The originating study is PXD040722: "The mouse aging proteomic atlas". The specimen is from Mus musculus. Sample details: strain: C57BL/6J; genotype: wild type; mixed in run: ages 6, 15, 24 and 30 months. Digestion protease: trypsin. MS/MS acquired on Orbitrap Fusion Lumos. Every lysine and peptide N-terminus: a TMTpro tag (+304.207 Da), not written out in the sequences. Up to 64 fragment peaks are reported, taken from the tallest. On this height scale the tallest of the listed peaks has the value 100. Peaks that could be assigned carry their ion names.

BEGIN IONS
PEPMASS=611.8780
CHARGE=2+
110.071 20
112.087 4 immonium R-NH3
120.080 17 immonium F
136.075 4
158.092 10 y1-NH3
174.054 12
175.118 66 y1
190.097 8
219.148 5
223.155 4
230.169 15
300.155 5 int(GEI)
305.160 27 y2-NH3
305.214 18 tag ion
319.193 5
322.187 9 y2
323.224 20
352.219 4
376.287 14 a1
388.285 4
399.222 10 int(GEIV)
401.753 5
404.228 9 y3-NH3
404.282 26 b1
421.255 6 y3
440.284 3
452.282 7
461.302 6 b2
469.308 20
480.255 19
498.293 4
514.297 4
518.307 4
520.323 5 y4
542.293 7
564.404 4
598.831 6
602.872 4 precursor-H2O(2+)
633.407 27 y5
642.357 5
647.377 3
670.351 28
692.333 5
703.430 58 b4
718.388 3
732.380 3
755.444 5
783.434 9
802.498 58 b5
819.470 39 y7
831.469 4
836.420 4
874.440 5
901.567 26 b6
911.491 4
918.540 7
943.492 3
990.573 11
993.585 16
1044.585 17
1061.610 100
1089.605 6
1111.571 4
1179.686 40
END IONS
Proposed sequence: VGEIVVFR
Match confidence: 99%
Modifications: only the fixed ones
Formula: C51[13C]7H96N12[15N]2O14
Mass error: +0.7 ppm
Explained intensity: 49%
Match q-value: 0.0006
Organism: Mus musculus
Observed mass: 1221.741 Da
Order not shown by the fragments: none